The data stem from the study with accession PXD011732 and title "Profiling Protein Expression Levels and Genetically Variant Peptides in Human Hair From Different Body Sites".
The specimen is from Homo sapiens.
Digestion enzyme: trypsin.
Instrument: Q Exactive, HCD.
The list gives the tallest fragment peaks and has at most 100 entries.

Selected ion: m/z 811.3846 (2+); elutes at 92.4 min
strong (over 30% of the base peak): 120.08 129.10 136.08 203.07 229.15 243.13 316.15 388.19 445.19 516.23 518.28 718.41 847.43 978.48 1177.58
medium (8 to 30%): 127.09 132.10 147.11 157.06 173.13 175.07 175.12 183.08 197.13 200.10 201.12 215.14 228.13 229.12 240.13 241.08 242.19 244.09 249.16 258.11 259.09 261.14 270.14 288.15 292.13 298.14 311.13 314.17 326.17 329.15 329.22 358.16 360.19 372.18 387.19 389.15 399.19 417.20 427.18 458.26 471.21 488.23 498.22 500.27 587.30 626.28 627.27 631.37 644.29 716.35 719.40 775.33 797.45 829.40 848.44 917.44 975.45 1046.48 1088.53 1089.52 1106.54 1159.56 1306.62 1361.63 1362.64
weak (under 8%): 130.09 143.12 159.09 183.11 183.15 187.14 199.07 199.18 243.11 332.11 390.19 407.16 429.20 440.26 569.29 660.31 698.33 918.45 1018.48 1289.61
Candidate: SDLEAQMESLKEEL
Chance of being right: 99%
Mods: none
Theoretical neutral mass: 1620.7553 Da
Explained intensity: 55%
Cleavages seen: 11 of 13
From protein: Keratin, type I cuticular Ha3-II (KRT33B, Q14525)
Protein positions: 174-187
Neutral mass: 1620.755 Da
Order not fixed by the main ion series: S1-D2, E8-S9
Assignments: 132.10 is y1, 261.14 is y2, 390.19 is y3, 518.28 is y4, 631.37 is y5, 978.48 is y8, 1106.54 is y9, 1177.58 is y10, 1306.62 is y11, 203.07 is b2, 316.15 is b3, 445.19 is b4, 516.23 is b5, 644.29 is b6, 775.33 is b7, 1361.63 is b12, 243.13 is y2-H2O, 372.18 is y3-H2O, 500.27 is y4-H2O, 1088.53 is y9-H2O, 1089.52 is y9-NH3, 1159.56 is y10-H2O, 298.14 is b3-H2O, 427.18 is b4-H2O, 498.22 is b5-H2O, 626.28 is b6-H2O, 175.07 is a2, 288.15 is a3, 417.20 is a4, 488.23 is a5, 173.13 is internal SL-CO, 183.11 is internal SL-H2O, 200.10 is internal AQ, 201.12 is internal SL, 229.12 is internal DL, 241.08 is internal EE-H2O, 242.19 is internal LK, 259.09 is internal EE, 311.13 is internal EAQ-H2O, 314.17 is internal LEA, 329.15 is internal EAQ, 329.22 is internal SLK, 358.16 is internal DLE, 387.19 is internal KEE, 389.15 is internal QME, 429.20 is internal DLEA, 458.26 is internal ESLK, 1362.64 is b12 iso1